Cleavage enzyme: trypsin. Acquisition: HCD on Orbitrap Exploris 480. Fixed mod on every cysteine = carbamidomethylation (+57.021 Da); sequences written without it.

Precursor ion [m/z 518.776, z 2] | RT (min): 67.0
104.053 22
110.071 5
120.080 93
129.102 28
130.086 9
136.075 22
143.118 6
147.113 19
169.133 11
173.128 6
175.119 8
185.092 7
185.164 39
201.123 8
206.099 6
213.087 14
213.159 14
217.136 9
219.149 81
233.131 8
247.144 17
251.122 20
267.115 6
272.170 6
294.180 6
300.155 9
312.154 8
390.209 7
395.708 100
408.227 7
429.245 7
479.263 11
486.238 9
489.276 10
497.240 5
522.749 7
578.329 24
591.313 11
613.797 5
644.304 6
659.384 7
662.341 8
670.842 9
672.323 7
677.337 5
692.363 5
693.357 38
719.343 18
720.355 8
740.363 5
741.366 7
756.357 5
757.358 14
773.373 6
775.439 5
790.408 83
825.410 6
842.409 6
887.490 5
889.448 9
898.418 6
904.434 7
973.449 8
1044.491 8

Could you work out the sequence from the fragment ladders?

With m/z 518.776 and charge 2+, the precursor has a neutral mass of 1035.537 Da.

y series | from C-terminus | start H2O + H+ (19.018):
y1 147.113: +128.095 = K
y2 294.180: +147.067 = F
y3 408.227: +114.047 = N
y4 479.263: +71.036 = A
y5 578.329: +99.066 = V
y6 693.357: +115.028 = D
y7 790.408: +97.051 = P
From: last y ion; to: whole peptide (MH+); difference: 246.14 = perhaps F + V (order unknown)

That gives <gap 246.14>PDVANFK; these steps do not settle the rest.

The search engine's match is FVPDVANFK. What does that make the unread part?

Gap 246.14 -> FV (246.137)
The whole peptide comes to 1035.539 Da, against 1035.537 measured.

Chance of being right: 0.99
Marked peaks: 120.080 (immonium F); 129.102 (y(1)-H2O); 130.086 (y(1)-NH3); 147.113 (y(1)); 185.092 (int(PD-CO)); 213.087 (int(PD)); 219.149 (a(2)); 247.144 (b(2)); 294.180 (y(2)); 312.154 (int(VPD)); 395.708 (y(7) 2+); 408.227 (y(3)); 479.263 (y(4)); 578.329 (y(5)); 644.304 (int(PDVANF)); 693.357 (y(6)); 790.408 (y(7))
Probably co-isolated: VLADLAMNHPEAFK (3+), giving 213.159 (b(2)); 591.313 (y(5)); 842.409 (y(7)); 973.449 (y(8)); 1044.491 (y(9))